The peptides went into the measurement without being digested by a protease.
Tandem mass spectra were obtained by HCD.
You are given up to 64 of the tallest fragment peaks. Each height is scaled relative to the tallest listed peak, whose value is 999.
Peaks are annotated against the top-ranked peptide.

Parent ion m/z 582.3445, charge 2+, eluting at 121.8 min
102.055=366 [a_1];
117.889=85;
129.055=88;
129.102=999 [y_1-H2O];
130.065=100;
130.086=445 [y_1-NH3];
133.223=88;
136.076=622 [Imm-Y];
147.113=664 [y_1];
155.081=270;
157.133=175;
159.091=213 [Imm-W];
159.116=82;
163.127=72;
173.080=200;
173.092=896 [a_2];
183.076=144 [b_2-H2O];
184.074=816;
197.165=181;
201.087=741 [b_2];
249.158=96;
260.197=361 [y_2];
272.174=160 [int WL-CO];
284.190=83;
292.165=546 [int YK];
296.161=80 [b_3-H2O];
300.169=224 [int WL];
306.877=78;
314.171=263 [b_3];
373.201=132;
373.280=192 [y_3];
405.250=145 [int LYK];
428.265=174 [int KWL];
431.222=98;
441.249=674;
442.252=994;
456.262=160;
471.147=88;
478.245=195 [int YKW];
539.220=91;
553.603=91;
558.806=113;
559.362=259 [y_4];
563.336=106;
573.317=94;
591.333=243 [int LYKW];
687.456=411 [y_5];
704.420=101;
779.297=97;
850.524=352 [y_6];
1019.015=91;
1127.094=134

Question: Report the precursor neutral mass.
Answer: It is 1162.674 Da, since (m/z − 1.00728) × 2 gives that value.

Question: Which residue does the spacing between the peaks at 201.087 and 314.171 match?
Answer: The gap comes to 113.084. The residue that fits is leucine or isoleucine (L/I), residue mass 113.084.

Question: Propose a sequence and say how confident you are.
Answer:
1. EALYKWLLK	0.99

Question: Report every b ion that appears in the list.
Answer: b2 and b3.

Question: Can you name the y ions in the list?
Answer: y1, y2, y3, y4, y5 and y6.

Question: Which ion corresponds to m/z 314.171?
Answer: Peak at m/z 314.171, assigned b_3: the first 3 residues (EAL), charge 1+.